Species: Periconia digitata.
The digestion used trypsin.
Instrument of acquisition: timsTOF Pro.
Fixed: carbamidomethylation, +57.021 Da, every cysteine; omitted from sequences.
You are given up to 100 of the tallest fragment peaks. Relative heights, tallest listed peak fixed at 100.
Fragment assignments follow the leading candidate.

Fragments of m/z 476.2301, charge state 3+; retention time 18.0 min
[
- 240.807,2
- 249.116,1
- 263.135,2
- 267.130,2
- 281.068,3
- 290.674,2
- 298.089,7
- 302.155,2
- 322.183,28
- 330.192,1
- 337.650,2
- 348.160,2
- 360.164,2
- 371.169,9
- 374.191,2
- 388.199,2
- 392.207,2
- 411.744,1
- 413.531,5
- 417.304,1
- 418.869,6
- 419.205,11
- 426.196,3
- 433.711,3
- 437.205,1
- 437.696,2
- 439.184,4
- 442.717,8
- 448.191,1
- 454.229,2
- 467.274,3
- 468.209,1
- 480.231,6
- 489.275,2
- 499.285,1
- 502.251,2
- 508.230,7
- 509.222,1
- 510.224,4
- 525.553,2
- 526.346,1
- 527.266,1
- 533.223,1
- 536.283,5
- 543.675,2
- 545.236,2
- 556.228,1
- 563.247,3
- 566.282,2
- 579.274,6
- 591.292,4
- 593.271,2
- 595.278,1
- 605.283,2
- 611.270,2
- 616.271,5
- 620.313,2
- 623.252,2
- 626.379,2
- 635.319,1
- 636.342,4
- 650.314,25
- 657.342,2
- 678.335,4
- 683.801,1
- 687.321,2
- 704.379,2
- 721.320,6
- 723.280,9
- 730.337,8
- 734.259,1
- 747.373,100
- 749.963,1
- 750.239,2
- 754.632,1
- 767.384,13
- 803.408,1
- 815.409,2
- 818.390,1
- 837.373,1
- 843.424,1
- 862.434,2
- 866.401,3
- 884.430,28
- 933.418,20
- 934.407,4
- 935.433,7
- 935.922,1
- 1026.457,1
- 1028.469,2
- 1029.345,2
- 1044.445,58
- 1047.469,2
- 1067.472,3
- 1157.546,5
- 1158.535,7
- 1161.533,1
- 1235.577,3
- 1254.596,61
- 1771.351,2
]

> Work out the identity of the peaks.
322.183 → y(2)
371.169 → internal PIC
374.191 → y(6)^2
418.869 → y(10)^3
419.205 → y(3)-18
426.196 → internal PNVD
433.711 → y(7)-18^2
437.205 → b(8)-18^2
437.696 → b(8)-17^2
442.717 → y(7)^2
508.230 → internal PICH
536.283 → y(4)
579.274 → y(9)^2
605.283 → internal PICHP
650.314 → y(5)
678.335 → y(11)^2
730.337 → y(6)-17
747.373 → y(6)
884.430 → y(7)
1026.457 → y(8)-18
1044.445 → y(8)
1157.546 → y(9)
1254.596 → y(10)

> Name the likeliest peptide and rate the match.
ATPICHPNVDFR
How sure: 99%